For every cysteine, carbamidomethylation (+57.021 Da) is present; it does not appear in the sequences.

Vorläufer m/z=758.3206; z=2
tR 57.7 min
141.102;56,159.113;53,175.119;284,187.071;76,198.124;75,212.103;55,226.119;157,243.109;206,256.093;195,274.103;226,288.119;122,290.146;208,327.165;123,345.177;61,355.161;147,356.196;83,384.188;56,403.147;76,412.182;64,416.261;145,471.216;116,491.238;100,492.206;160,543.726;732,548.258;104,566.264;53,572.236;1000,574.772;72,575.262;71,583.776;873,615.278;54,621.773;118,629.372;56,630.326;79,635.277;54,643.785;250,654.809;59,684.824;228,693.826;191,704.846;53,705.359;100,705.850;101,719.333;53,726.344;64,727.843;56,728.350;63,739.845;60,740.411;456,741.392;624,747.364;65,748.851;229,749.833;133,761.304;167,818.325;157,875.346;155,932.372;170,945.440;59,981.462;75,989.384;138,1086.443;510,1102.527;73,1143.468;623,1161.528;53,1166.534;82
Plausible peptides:
* ADSVGPGGGGPGDSDDR	99%
Modifications: none | Theoretical neutral mass: 1514.6233 Da | Precursor mass error: +2.2 ppm | Share of listed intensity explained: 46% | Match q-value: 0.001 | Neutral mass: 1514.627 Da | Residues whose order the peaks leave open: A1-D2, P11-D13, S14-D15
Explained peaks:
141.102;56 <?>,159.113;53 <?>,175.119;284 <y1>,187.071;76 <b2>,198.124;75 <?>,212.103;55 <internal GPG>,226.119;157 <?>,243.109;206 <?>,256.093;195 <b3-18>,274.103;226 <b3>,288.119;122 <?>,290.146;208 <y2>,327.165;123 <?>,345.177;61 <?>,355.161;147 <b4-18>,356.196;83 <?>,384.188;56 <?>,403.147;76 <?>,412.182;64 <b5-18>,416.261;145 <?>,471.216;116 <?>,491.238;100 <?>,492.206;160 <y4>,543.726;732 <y12(2+)>,548.258;104 <?>,566.264;53 <?>,572.236;1000 <y13(2+)>,574.772;72 <?>,575.262;71 <?>,583.776;873 <?>,615.278;54 <?>,621.773;118 <y14(2+)>,629.372;56 <?>,630.326;79 <?>,635.277;54 <?>,643.785;250 <?>,654.809;59 <?>,684.824;228 <?>,693.826;191 <?>,704.846;53 <?>,705.359;100 <?>,705.850;101 <?>,719.333;53 <?>,726.344;64 <?>,727.843;56 <?>,728.350;63 <?>,739.845;60 <?>,740.411;456 <?>,741.392;624 <?>,747.364;65 <?>,748.851;229 <?>,749.833;133 <?>,761.304;167 <y7>,818.325;157 <y8>,875.346;155 <y9>,932.372;170 <y10>,945.440;59 <?>,981.462;75 <?>,989.384;138 <y11>,1086.443;510 <y12>,1102.527;73 <?>,1143.468;623 <y13>,1161.528;53 <?>,1166.534;82 <?>

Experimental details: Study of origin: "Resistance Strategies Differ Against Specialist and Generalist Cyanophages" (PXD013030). Recorded for this sample: organism: Synechococcus; treatment: cyanophage infection. Proteolysis was carried out with trypsin. Note that the data were acquired on Q Exactive with HCD fragmentation.